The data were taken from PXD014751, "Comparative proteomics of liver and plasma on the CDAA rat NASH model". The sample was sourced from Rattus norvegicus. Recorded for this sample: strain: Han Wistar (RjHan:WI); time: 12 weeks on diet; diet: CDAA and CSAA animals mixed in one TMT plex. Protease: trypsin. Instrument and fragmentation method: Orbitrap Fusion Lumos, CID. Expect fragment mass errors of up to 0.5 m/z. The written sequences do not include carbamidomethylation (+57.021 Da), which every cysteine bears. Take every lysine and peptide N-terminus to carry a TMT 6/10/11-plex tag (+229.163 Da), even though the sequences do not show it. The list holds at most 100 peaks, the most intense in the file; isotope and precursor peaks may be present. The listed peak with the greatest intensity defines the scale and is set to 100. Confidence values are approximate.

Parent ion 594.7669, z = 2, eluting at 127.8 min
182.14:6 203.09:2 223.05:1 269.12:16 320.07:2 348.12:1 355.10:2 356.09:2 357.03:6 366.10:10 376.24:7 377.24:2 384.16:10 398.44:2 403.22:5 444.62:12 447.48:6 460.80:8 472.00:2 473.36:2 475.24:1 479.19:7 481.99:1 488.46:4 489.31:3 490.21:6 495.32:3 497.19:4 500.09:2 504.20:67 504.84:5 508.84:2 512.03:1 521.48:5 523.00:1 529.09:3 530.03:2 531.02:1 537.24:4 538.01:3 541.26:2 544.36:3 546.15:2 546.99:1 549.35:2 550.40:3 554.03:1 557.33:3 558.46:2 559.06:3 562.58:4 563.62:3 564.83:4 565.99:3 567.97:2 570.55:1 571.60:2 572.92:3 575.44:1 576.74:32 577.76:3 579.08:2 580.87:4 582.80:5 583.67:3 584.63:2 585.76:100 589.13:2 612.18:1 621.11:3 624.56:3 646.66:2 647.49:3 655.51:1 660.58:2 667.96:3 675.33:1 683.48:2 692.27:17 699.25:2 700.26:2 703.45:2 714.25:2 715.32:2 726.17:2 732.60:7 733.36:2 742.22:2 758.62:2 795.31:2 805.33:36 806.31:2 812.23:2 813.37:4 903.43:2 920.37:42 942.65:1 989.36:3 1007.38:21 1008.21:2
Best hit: M[Oxidation]EDALDSY
Match probability: 99%
Modified residues: oxidation on M1
Theoretical neutral mass: 1187.5219 Da
Matched intensity: 46%
Bonds covered: 5 of 7
From protein: Propionyl-CoA carboxylase alpha chain, mitochondrial (Pcca, P14882)
Protein positions: 475-482
Observed mass: 1187.519 Da
Order not shown by the fragments: E2-A4
Annotation: 585.76 -> p-H2O 2+; 920.37 -> b(6); 805.33 -> b(5); 1007.38 -> b(7); 692.27 -> b(4); 269.12 -> y(2); 366.10 -> y(3)-H2O; 384.16 -> y(3); 479.19 -> y(4)-H2O; 182.14 -> y(1); 497.19 -> y(4); 989.36 -> b(7)-H2O; 1008.21 -> b(7) isotope; 806.31 -> b(5) isotope; 812.23 -> y(7)